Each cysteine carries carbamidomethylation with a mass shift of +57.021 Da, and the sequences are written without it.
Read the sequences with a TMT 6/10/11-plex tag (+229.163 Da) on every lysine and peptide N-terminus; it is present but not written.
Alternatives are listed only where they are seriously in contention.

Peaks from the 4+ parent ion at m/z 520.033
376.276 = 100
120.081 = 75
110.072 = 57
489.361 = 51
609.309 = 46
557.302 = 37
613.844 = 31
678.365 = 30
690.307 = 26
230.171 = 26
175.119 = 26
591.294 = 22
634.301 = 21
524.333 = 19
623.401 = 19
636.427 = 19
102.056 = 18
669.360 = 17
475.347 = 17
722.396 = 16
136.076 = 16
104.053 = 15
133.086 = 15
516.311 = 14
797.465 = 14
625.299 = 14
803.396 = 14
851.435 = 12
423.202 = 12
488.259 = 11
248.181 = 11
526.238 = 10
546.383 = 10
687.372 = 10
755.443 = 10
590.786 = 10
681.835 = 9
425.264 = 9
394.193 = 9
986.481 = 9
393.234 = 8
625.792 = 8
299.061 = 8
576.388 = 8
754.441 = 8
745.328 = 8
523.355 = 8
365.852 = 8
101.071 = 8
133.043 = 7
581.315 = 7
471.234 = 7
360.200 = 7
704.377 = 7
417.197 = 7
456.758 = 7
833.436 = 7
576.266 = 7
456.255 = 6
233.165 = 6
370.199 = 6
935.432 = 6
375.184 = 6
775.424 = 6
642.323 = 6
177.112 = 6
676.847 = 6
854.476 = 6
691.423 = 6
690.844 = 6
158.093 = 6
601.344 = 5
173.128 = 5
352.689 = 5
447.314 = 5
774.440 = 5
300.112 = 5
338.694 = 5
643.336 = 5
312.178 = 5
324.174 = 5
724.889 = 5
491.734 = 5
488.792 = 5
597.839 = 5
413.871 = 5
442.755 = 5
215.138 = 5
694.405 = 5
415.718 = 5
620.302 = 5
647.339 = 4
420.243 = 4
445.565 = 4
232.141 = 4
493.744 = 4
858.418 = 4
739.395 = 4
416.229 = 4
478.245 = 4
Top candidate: YESLELCRPVLQQGR
Estimated confidence: 99%
Modified residues: only the fixed ones; Theoretical neutral mass: 2076.0989 Da; Share of listed intensity explained: 31%
Peak identities:
101.071 Q immonium
102.056 E immonium
133.043 C(cam) immonium
136.076 Y immonium
158.093 y_1-NH3
175.119 y_1
230.171 intact tag
232.141 y_2
360.200 y_3
393.234 b_1
471.234 y_4-NH3
488.259 y_4
557.302 y_9++
581.315 a_3
591.294 b_3-H2O
601.344 y_5
609.309 b_3
613.844 y_10++
669.360 y_11-H2O++
678.365 y_11++
704.377 b_4-H2O
722.396 b_4
797.465 y_7
851.435 b_5

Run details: organism=Rattus norvegicus. Recorded for this sample: material: adenohypophysis; multiplexed conditions: negative control and GnRH (gonadorelin) treated. Digest: trypsin. Measured on Q Exactive HF (HCD).